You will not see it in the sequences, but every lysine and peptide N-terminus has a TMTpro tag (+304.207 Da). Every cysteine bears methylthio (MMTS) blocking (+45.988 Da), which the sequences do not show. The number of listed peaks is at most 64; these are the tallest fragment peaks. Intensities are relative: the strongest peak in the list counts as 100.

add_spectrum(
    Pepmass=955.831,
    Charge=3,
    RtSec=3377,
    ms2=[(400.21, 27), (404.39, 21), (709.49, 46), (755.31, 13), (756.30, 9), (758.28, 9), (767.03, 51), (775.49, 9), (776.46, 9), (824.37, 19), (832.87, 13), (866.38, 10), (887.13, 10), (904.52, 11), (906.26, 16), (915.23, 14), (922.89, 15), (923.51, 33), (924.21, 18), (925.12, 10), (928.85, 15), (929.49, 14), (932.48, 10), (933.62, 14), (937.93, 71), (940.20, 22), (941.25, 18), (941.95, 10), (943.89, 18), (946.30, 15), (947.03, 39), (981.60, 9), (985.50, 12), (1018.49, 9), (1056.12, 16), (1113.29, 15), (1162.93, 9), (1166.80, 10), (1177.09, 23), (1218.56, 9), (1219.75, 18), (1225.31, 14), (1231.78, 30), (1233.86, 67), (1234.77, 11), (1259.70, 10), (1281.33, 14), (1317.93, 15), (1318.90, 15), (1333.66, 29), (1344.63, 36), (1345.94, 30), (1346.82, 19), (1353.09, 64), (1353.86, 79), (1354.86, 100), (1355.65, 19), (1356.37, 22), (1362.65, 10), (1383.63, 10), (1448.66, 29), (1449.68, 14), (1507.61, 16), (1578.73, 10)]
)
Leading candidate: VELEENAEDDKTENQIPQR (0.99)
Mods: only the fixed ones | Calculated mass: 2864.4649 Da | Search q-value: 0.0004 | From protein: Ankyrin repeat domain-containing protein 12 (ANKRD12, Q6UB98) | Position in protein: 1716-1734 | Organism: Homo sapiens | Neutral mass: 2864.471 Da
Explained peaks: 400.21 -> y3; 755.31 -> y6; 985.50 -> y8; 709.49 -> y9^2; 767.03 -> y10^2; 824.37 -> y11^2; 981.60 -> y14^2; 1231.78 -> y18^2; 404.39 -> b1; 775.49 -> b4; 904.52 -> b5; 1018.49 -> b6; 1218.56 -> b8; 1333.66 -> b9; 1448.66 -> b10; 1056.12 -> b13^2; 1113.29 -> b14^2; 1177.09 -> b15^2; 1233.86 -> b16^2; 866.38 -> y7-18; 1449.68 -> b10 iso1

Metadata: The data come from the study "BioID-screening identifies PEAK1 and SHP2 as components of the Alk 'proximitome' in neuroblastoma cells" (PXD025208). Species: Homo sapiens. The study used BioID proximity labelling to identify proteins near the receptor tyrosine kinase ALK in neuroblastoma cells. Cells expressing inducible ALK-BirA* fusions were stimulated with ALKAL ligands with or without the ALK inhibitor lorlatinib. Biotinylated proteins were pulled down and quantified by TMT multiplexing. The sample: strain: neuroblastoma cell line expressing inducible ALK-BirA*; material: cells; extract: streptavidin pull-down of biotinylated proteins. The protease here was trypsin. The fragmentation method was CID, and the measurements were made on Orbitrap Fusion Lumos. MS2 resolution: low (0.5 m/z tolerance).